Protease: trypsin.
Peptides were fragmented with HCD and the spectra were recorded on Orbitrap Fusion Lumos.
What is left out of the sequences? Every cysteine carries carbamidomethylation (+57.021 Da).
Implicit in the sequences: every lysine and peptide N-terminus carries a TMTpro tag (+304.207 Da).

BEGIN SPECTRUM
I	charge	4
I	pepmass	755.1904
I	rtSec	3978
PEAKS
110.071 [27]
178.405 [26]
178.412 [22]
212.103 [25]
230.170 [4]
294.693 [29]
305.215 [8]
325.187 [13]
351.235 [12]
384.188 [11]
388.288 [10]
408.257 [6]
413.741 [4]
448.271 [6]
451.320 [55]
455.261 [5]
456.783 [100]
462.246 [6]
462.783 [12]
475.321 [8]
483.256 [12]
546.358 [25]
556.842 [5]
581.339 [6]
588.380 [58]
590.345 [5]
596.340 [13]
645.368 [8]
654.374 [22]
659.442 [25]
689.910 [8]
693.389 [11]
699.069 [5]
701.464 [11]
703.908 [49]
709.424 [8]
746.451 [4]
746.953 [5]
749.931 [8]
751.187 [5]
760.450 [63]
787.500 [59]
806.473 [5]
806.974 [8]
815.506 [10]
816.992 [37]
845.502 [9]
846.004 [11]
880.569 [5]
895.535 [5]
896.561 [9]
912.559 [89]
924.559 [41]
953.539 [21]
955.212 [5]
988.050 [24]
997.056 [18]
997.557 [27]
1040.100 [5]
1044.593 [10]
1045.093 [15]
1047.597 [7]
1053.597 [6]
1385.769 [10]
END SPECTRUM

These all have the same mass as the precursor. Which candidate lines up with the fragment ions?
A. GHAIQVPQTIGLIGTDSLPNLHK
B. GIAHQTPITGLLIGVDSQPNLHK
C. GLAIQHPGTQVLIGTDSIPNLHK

GLAIQHPGTQVLIGTDSIPNLHK, choice C.

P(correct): 0.99
Peaks accounted for:
456.78	y5++
912.56	y5
760.45	b12++
787.50	b5
588.38	y2
451.32	y1
703.91	b11++
924.56	b6
816.99	b13++
294.69	y2++
997.56	b17++ isotope
110.07	imm H
212.10	internal PN
659.44	b4
546.36	b3
988.05	b17-H2O++
654.37	b10++
953.54	b16++
997.06	b17++
1045.09	b18-NH3++
596.34	internal PGTQVL
325.19	internal IPN
462.78	b6++
351.24	y3++
483.26	internal PGTQV
384.19	internal PGTQ
846.00	b14++ isotope
701.46	y3
693.39	y10++
815.51	y4
1385.77	y10
1044.59	b18-H2O++
896.56	a6
845.50	b14++
645.37	b10-H2O++
475.32	b2
305.22	tag ion
806.97	y12++ isotope
749.93	y11++
1047.60	y17++
581.34	b9-H2O++
408.26	y4++
448.27	y5-NH3++
462.25	internal PNLH
1053.60	b18++
806.47	y12++
590.35	b9++
556.84	y7++
895.54	y5-NH3